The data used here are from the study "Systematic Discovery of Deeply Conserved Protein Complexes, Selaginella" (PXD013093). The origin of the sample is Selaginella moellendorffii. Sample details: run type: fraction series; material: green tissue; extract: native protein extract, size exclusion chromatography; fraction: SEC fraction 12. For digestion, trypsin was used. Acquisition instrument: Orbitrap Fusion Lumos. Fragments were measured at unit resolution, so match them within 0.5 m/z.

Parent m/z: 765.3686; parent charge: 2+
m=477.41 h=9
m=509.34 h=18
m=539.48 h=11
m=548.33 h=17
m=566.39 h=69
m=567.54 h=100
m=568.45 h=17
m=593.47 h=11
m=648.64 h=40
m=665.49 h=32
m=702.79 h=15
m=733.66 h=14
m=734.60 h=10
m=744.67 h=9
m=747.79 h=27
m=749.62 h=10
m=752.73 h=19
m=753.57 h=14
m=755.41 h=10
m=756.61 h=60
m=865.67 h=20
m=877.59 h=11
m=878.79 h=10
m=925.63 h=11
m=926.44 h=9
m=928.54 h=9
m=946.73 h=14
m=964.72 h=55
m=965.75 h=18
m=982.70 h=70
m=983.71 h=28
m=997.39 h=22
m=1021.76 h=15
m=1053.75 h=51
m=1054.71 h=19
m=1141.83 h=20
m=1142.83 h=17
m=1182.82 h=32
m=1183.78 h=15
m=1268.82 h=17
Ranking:
1. SFLEAGM[Oxidation]IVGGW[Trp->Kynurenin]DK | fairly confident
Modified residues: oxidation on M7 and oxidation to kynurenine on W12
Formula: C68H104N16O22S
Calculated monoisotopic mass: 1528.7232 Da
Error: -0.3 ppm
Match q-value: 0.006
Neutral mass: 1528.723 Da
Fragment ions: 477.41: b4, 509.34: y4, 566.39: y5, 648.64: y12++, 665.49: y6, 756.61: prec-H2O++, 865.67: b8, 925.63: y8, 946.73: b9-H2O, 964.72: b9, 965.75: b9 isotope, 982.70: y9, 983.71: y9 isotope, 1021.76: b10, 1053.75: y10, 1054.71: y10 isotope, 1182.82: y11, 1183.78: y11 isotope, 1268.82: b12